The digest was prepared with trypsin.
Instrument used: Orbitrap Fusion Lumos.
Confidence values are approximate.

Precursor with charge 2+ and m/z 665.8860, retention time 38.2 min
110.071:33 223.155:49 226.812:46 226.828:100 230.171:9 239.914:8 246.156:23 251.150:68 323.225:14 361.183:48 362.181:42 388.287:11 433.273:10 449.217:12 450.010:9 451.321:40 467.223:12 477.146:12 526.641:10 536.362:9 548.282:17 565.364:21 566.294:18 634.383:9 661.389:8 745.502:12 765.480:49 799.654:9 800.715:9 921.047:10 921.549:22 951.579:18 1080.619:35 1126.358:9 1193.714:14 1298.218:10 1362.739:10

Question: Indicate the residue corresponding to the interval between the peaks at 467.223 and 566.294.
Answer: Observed 99.071, residue mass 99.068, matched to valine (V).

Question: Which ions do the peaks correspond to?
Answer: 451.321 y(1), 565.364 y(2), 765.480 y(4), 951.579 y(6), 1080.619 y(7), 1193.714 y(8), 251.150 b(2), 467.223 b(4), 566.294 b(5), 362.181 b(3)-H2O, 449.217 b(4)-H2O, 548.282 b(5)-H2O, 223.155 a(2), 110.071 Imm-H

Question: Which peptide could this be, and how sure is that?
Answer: HLESVVTNK[+304.2071]
P(correct): 99%
Also possible: -

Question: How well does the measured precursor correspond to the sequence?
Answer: Calc. m/z 665.8861, error -0.2 ppm.

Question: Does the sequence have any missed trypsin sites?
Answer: Count: 0.